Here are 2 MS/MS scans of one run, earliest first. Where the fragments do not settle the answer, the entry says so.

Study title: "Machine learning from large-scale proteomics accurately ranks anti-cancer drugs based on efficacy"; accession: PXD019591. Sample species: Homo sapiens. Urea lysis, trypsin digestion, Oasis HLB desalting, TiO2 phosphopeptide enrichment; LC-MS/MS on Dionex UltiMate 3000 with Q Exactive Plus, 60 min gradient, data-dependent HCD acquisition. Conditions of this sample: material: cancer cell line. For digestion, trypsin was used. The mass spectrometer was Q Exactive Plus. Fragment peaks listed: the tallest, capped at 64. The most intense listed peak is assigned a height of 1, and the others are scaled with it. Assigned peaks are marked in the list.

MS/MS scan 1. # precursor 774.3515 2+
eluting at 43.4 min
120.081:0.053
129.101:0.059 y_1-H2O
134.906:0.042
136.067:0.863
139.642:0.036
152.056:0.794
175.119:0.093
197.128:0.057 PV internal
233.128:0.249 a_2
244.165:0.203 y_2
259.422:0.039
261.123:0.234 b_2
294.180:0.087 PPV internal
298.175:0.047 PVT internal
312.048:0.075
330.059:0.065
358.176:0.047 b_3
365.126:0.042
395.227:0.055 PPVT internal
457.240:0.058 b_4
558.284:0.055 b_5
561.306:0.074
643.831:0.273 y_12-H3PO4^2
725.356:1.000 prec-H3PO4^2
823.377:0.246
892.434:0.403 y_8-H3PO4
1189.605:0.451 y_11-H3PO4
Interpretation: YPPVTPS[Phospho]PPC[Carbamidomethyl]QPK, 98%
Share of listed intensity explained: 58%
Backbone bonds with an ion: 5 of 12
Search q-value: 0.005

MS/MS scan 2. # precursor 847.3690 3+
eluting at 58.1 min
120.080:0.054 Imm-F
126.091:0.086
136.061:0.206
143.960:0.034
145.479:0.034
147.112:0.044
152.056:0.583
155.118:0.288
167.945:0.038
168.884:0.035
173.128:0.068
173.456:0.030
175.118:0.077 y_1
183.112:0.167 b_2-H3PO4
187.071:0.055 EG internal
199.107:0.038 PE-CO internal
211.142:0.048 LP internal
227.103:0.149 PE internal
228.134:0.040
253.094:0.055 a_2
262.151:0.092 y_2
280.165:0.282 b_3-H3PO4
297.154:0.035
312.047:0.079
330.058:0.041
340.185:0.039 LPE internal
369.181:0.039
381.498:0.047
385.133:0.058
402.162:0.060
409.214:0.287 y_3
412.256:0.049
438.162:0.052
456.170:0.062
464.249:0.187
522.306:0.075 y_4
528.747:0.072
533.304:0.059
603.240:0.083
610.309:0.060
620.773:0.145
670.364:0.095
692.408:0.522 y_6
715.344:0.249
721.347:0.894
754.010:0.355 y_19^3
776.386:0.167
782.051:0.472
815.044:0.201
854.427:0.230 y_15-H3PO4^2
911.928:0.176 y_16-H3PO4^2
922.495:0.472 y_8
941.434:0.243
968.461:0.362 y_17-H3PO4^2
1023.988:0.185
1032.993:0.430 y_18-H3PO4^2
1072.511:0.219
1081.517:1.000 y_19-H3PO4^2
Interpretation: S[Phospho]LPELDRDKS[Phospho]DSDTEGLLFSR, 60%; S[Phospho]LPELDRDKSDS[Phospho]DTEGLLFSR, 35%
Protein: Band 4.1-like protein 1 (EPB41L1, Q9H4G0)